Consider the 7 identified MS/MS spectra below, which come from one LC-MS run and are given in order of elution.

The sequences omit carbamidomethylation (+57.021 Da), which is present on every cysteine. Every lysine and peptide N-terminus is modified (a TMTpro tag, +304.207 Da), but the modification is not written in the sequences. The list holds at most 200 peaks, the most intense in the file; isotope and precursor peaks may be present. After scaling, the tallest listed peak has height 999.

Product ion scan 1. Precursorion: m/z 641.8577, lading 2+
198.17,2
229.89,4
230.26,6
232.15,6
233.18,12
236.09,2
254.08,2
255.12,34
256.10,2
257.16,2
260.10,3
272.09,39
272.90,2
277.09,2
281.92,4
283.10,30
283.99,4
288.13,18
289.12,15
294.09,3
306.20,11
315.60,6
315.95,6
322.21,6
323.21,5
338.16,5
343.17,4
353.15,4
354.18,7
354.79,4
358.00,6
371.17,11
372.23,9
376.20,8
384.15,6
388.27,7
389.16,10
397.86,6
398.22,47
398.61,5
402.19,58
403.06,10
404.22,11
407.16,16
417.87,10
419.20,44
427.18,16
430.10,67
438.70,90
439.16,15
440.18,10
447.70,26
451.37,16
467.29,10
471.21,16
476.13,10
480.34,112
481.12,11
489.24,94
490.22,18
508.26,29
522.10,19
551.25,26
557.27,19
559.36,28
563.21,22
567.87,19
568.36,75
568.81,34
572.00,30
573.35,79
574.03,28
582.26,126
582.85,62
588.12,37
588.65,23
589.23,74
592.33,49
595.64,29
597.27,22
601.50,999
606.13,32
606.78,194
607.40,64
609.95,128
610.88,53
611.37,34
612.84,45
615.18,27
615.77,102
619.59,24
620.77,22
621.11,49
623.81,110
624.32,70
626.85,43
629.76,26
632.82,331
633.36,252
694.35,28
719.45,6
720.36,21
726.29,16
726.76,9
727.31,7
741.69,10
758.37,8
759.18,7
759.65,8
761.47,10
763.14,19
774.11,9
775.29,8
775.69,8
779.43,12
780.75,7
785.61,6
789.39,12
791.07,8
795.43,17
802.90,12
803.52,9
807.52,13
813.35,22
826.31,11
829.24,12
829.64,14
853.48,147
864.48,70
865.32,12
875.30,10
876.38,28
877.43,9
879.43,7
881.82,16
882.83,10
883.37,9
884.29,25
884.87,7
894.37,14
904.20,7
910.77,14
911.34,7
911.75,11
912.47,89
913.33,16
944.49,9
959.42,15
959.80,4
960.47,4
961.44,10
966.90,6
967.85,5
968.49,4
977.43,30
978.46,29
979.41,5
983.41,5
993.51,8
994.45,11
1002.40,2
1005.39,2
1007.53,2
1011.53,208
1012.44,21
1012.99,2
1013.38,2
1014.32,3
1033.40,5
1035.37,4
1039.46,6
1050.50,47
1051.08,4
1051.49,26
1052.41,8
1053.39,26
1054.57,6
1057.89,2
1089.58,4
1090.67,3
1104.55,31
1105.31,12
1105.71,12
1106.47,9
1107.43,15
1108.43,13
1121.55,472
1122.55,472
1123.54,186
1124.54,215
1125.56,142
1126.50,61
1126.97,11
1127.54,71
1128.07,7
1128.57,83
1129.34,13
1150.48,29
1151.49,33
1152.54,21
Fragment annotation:
255.12,y2-NH3+
272.09,y2+
419.20,b1+
563.21,b3+
632.82,prec-H2O++
720.36,y6+
813.35,b5+
864.48,y8+
865.32,y8+ 13C
912.47,b6+
913.33,b6+ 13C
1011.53,b7+
1012.44,b7+ 13C
What it could be:
- NGSYSVVPR	probable

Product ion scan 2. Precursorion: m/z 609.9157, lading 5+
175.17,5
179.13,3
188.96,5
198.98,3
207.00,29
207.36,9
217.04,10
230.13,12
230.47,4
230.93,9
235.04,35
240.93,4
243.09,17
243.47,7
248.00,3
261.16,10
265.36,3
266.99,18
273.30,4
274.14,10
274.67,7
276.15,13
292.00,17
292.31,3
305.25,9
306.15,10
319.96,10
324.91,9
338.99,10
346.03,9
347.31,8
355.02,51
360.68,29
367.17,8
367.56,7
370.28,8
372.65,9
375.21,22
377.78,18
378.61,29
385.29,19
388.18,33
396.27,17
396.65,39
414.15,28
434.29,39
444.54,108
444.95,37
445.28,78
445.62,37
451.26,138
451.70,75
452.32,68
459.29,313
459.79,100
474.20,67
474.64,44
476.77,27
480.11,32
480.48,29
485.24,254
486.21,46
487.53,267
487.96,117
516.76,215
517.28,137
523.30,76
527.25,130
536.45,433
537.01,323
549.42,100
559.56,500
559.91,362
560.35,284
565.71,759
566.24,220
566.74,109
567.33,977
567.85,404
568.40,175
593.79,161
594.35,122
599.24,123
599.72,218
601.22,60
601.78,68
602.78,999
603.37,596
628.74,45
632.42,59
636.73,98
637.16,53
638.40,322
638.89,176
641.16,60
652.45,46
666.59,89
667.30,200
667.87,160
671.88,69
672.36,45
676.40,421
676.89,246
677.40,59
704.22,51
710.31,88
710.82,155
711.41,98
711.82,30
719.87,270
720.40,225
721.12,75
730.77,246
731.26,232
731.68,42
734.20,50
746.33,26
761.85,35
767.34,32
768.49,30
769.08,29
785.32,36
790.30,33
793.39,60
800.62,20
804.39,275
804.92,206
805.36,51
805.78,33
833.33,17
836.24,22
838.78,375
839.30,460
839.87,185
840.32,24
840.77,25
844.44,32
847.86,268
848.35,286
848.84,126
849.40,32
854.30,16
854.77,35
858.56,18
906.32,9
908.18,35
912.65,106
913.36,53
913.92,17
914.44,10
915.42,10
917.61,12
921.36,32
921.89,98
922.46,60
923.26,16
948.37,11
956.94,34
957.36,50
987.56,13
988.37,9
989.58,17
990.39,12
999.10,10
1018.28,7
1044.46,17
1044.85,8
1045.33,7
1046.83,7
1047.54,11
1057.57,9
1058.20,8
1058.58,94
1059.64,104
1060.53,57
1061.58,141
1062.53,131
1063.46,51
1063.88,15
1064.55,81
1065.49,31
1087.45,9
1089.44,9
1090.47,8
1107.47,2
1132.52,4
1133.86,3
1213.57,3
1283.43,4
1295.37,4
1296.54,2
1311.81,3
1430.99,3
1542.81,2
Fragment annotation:
388.18,y3+
459.29,y5++
485.24,y4+
486.21,y4+ 13C
516.76,y6++
537.01,b10+++
565.71,b11+++
566.24,b6++
567.33,y7++
602.78,y8++
638.40,b13+++
666.59,b8++
676.40,y9++
719.87,y10++
730.77,b9++
793.39,y11++
804.39,b10++
848.35,b11++
912.65,b12-H2O++
921.89,b12++
922.46,y13++
956.94,b13++
What it could be:
- FYQHNHAEEFSFATDKPNVR	confident

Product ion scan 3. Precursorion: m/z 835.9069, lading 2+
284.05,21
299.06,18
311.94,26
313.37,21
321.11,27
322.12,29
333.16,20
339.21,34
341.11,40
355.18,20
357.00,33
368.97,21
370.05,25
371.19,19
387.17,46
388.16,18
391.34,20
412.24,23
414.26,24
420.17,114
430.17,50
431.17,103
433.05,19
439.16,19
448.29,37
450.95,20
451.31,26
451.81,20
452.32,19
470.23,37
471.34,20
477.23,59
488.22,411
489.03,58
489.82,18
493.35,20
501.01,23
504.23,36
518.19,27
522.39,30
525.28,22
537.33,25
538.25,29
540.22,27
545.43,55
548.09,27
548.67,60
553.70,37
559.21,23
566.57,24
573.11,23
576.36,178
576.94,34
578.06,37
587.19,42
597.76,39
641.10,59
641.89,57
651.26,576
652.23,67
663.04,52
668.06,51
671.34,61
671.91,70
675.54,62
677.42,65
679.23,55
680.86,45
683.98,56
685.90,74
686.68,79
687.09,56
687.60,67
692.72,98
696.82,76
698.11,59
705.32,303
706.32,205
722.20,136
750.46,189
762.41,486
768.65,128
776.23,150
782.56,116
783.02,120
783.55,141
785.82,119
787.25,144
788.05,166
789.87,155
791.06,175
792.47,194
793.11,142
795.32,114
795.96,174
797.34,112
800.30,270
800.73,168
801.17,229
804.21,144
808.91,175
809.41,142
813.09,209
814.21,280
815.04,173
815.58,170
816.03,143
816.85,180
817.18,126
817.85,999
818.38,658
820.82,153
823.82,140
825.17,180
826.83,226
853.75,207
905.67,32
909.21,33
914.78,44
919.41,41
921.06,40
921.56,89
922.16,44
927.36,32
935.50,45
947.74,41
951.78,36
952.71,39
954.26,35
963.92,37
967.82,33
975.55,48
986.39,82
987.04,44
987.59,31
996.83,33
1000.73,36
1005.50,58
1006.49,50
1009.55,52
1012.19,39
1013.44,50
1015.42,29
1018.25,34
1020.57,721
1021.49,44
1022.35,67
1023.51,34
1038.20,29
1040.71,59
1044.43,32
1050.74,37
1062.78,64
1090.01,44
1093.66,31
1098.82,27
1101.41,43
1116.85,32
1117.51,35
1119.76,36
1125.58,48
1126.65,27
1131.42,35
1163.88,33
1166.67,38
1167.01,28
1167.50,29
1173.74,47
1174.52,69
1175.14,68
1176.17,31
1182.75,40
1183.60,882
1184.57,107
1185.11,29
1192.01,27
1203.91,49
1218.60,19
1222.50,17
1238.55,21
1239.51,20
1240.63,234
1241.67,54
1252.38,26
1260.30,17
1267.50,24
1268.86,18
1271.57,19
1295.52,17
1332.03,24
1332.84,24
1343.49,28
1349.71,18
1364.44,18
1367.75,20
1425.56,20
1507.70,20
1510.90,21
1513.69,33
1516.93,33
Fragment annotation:
431.17,y4+
470.23,y5-H2O+
488.22,y5+
489.03,y5+ 13C
651.26,y6+
652.23,y6+ 13C
750.46,y7+
792.47,b5+
826.83,prec-H2O++
921.56,b6+
1020.57,b7+
1021.49,b7+ 13C
1183.60,b8+
1184.57,b8+ 13C
1240.63,b9+
1241.67,b9+ 13C
1267.50,y12+
What it could be:
- VSDSVEVYGPDAE	probable

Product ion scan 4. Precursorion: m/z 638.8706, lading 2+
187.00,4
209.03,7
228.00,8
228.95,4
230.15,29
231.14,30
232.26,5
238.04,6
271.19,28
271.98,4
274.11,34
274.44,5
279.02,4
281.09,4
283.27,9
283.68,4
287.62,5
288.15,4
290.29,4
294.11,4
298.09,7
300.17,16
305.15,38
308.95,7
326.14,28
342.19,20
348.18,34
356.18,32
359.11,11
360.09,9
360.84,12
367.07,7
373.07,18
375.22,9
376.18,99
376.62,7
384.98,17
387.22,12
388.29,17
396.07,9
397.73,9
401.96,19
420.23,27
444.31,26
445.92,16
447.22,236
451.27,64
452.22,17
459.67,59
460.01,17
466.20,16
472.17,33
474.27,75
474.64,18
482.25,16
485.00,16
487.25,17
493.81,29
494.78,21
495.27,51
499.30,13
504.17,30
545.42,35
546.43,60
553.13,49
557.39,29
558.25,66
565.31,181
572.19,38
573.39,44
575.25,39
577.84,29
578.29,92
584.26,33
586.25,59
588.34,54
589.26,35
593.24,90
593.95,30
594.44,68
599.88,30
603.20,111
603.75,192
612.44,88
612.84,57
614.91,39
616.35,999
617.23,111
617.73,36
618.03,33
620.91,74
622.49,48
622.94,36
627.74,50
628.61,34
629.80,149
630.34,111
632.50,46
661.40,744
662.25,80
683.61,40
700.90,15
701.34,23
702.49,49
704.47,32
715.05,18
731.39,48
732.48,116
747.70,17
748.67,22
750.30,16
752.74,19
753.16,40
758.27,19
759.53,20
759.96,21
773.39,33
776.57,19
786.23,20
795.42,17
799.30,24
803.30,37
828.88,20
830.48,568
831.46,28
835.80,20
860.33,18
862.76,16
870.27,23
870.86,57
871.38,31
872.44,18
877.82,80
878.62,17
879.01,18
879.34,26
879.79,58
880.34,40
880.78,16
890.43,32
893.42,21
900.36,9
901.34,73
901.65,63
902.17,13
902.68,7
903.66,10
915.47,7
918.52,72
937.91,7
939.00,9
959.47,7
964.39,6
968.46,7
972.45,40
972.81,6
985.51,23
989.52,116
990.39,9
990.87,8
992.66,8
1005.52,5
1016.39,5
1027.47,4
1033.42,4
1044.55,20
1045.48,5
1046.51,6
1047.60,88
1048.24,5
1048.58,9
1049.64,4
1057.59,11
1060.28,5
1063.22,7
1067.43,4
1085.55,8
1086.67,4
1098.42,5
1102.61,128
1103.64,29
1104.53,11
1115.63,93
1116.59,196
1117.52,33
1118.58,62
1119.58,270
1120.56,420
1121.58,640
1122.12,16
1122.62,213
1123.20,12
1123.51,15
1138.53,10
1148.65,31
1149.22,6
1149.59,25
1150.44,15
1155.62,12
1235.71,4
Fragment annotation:
271.19,y2-NH3+
342.19,y3-NH3+
348.18,a1+
376.18,b1+
447.22,b2+
546.43,b3+
616.35,y5+
617.23,y5+ 13C
629.80,prec-H2O++
661.40,b4+
662.25,b4+ 13C
731.39,y6+
732.48,b5+
830.48,y7+
831.46,y7+ 13C
918.52,b6+
989.52,b7+
990.39,b7+ 13C
1102.61,b8+
1103.64,b8+ 13C
What it could be:
- AAVDAWALR	confident

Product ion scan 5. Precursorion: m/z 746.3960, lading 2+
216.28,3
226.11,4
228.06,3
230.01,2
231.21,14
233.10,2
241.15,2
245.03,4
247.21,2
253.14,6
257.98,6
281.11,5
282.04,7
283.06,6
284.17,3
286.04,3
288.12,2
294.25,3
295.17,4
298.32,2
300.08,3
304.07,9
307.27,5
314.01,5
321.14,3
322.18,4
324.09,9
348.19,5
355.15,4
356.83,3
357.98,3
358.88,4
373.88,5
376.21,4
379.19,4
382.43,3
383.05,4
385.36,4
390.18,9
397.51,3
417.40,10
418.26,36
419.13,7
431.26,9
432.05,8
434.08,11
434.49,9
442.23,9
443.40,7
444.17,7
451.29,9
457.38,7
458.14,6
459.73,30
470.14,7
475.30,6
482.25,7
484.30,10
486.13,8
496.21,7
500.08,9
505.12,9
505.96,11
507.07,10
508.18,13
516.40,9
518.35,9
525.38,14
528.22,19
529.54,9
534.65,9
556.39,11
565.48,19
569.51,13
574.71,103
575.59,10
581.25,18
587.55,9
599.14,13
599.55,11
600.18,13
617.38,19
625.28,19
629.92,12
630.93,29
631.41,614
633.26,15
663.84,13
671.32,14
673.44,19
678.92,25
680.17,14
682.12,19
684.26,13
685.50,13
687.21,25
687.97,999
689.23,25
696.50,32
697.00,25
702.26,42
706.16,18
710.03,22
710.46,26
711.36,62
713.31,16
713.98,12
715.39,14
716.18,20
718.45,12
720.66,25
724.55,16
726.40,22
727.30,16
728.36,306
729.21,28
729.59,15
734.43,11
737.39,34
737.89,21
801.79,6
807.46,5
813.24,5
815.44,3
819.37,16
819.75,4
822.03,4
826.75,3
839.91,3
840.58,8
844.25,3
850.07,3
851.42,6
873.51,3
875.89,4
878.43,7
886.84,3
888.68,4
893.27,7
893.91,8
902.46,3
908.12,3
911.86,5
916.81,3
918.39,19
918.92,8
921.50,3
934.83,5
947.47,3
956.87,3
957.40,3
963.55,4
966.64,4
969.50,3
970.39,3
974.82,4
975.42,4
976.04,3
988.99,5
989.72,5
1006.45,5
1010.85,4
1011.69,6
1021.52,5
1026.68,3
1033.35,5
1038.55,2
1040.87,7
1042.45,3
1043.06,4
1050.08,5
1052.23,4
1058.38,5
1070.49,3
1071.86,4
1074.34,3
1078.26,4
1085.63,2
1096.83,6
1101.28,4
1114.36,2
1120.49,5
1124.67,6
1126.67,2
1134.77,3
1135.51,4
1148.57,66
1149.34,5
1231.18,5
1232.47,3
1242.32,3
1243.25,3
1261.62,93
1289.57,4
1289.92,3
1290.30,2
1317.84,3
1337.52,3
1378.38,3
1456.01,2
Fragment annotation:
574.71,y5+
575.59,y5+ 13C
1148.57,b8+
1261.62,b9+
What it could be:
- EGEAQVDDLLV	probable

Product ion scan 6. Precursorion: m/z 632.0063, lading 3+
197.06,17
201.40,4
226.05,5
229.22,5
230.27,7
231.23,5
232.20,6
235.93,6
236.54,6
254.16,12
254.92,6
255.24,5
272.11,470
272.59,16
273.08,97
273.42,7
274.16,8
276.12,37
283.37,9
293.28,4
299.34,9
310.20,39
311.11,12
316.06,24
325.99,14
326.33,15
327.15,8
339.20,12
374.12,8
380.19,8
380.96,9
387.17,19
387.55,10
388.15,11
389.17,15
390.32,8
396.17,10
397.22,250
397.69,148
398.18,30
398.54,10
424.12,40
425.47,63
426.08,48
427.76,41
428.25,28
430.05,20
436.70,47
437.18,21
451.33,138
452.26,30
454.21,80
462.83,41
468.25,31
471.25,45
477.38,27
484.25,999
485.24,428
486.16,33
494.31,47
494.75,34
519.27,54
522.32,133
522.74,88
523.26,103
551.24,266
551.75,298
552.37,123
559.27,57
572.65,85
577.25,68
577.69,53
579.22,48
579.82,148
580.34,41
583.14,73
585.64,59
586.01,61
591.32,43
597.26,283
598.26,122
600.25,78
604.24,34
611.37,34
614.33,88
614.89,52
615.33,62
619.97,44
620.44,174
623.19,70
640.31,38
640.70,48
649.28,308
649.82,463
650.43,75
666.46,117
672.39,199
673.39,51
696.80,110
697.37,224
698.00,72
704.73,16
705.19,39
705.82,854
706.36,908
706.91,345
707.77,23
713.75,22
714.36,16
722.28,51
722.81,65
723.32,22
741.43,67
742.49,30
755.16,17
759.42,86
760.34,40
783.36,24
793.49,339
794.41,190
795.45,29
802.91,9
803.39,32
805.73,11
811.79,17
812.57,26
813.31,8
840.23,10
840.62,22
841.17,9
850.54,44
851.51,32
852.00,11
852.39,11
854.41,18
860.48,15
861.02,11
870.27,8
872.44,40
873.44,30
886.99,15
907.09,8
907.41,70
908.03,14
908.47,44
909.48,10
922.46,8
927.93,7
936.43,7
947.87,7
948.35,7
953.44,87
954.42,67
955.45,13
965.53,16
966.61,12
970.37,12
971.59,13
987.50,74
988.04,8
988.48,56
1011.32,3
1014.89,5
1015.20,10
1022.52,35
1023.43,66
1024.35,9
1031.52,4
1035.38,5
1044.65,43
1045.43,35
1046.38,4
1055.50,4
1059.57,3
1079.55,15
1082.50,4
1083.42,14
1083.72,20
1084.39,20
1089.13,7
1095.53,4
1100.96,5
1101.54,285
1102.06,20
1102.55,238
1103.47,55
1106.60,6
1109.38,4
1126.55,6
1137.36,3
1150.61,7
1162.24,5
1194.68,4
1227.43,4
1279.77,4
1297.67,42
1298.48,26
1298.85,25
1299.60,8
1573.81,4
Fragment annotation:
272.11,y2+
397.22,y7++
454.21,y9++
468.25,b1+
484.25,y4+
485.24,y4+ 13C
522.74,b7++
551.75,b8++
597.26,y5+
598.26,y5+ 13C
649.82,b10++
672.39,b3+
673.39,b3+ 13C
696.80,b11-H2O++
706.36,b11++
741.43,b4-H2O+
742.49,b4-H2O+ 13C
759.42,b4+
760.34,b4+ 13C
793.49,y7+
794.41,y7+ 13C
850.54,y8+
872.44,b5+
907.41,y9+
987.50,b6+
1022.52,y10+
1044.65,b7+
1101.54,b8+
1297.67,b10+
1298.48,b10+ 13C
What it could be:
- YGFSLDGGPVLPDPR	confident

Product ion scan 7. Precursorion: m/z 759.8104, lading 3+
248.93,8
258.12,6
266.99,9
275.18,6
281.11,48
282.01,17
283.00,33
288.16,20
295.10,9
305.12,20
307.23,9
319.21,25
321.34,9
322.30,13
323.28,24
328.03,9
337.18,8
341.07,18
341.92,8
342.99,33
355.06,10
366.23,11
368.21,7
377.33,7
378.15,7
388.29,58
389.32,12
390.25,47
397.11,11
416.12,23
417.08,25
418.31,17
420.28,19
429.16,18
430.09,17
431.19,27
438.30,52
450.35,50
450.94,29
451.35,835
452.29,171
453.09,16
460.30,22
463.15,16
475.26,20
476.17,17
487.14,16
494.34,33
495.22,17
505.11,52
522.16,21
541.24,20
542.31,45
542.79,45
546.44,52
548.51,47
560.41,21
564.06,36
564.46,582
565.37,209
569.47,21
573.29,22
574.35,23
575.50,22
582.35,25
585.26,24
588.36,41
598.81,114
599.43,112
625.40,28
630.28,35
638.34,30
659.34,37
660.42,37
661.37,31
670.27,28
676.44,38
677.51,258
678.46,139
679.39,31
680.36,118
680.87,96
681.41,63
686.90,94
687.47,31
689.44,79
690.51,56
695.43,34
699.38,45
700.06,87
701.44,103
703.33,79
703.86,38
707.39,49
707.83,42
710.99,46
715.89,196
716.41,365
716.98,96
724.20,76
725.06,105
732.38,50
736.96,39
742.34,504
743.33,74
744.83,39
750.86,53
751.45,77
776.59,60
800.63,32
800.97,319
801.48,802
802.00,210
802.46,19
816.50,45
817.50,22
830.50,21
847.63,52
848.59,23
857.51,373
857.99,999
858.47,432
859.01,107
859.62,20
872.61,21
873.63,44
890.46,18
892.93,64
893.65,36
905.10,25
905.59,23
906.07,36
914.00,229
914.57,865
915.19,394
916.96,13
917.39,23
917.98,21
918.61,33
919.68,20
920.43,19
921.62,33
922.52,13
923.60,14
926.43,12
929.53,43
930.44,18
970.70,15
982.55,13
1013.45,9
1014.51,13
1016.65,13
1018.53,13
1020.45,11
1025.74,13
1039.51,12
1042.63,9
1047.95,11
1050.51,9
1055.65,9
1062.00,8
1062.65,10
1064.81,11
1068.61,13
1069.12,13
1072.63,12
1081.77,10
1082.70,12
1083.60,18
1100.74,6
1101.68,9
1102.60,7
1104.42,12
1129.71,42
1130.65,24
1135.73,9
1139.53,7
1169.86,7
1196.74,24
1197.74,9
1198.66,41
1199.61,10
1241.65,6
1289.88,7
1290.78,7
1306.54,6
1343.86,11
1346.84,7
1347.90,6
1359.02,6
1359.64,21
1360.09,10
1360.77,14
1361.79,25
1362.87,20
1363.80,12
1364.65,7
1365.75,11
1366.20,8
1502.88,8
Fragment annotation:
451.35,y1+
452.29,y1+ 13C
560.41,a3+
564.46,y2+
565.37,y2+ 13C
588.36,b3+
598.81,b11++
677.51,y3+
678.46,y3+ 13C
680.36,b12++
701.44,b4+
716.41,b13++
742.34,b14-H2O++
776.59,y4+
800.97,b15++
847.63,y5+
848.59,y5+ 13C
857.99,b16++
872.61,b7+
914.00,b17++
918.61,y6+
919.68,y6+ 13C
1196.74,b11+
1197.74,b11+ 13C
What it could be:
- IAVIGGGPGGLYAAVLLK	confident

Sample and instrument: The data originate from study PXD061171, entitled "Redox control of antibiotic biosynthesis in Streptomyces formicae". The biological material was derived from Streptomyces formicae. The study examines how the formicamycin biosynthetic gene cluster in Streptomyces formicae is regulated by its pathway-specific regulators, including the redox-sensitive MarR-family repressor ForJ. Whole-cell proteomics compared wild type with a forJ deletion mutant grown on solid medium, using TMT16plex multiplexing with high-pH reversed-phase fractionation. Recorded for this sample: material: whole-cell biomass; medium: SFM agar; time: 5 days growth. enzyme=trypsin. Instrument used: Orbitrap Eclipse. Fragmentation used: CID. Expect fragment mass errors of up to 0.5 m/z.